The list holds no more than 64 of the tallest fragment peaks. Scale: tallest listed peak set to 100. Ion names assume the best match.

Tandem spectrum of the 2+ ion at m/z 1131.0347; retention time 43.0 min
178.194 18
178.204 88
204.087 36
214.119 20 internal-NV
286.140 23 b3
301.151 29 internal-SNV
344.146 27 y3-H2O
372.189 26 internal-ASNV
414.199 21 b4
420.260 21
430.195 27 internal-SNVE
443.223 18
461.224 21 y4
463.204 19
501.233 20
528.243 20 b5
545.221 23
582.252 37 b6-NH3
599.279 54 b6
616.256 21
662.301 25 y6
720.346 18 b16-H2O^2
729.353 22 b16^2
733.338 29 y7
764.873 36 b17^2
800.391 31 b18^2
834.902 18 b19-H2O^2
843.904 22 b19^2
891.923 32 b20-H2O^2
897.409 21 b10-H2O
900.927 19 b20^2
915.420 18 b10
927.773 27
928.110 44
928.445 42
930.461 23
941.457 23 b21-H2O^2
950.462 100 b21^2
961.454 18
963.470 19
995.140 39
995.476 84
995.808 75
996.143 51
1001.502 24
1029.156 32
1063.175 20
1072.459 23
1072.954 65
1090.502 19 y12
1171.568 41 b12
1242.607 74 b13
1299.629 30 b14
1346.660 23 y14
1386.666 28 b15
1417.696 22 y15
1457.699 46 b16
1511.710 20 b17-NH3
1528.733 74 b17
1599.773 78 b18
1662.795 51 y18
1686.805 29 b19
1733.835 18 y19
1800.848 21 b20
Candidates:
* DGLQNAGSTAKQAGSAAASNVEDV	0.99
PTMs: none | Precursor mass error: -0.8 ppm | Intensity explained: 60% | Protein match: Uncharacterized protein (LOC112272658, A0A2K1IX92) | Protein's organism: Physcomitrium patens

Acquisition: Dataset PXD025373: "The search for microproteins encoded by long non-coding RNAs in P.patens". Sample from Physcomitrium patens. No protease digestion was performed before the peptides were measured. Run on Q Exactive HF, fragmented with HCD.